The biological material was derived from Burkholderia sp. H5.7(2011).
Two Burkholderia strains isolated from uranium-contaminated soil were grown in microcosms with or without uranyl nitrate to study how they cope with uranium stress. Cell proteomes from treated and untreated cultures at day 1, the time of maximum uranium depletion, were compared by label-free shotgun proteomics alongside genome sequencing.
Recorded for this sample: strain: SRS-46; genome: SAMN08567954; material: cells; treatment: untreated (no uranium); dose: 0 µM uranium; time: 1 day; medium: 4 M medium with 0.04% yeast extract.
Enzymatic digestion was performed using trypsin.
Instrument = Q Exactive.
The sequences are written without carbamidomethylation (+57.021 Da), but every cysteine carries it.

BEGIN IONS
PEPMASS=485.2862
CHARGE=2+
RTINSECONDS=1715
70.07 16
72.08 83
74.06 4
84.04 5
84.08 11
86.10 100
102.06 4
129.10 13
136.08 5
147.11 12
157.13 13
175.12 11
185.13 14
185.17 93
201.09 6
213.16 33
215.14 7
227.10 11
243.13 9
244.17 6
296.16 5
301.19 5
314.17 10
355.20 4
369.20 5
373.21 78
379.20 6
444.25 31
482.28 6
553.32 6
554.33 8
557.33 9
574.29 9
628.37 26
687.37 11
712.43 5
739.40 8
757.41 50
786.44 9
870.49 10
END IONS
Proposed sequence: VIEAIAPEK
Probability correct: 65%
Other contenders: VLEAIAPEK (30%)
These differ only by I and L, which have the same mass.
Measured neutral mass: 968.558 Da
Annotated peaks for the leading candidate:
70.07  imm(P)
72.08  imm(V)
84.04  imm(E-H2O)
84.08  imm(K-NH3)
86.10  imm(L/I)
102.06  imm(E)
129.10  y(1)-H2O
147.11  y(1)
157.13  internal-AI-CO
185.13  internal-AI
185.17  a(2)
201.09  internal-EA
213.16  b(2)
215.14  internal-IE-CO
227.10  internal-PE
243.13  internal-IE
296.16  internal-IEA-H2O
314.17  internal-IEA
355.20  y(3)-H2O
373.21  y(3)
444.25  y(4)
557.33  y(5)
628.37  y(6)
739.40  y(7)-H2O
757.41  y(7)
870.49  y(8)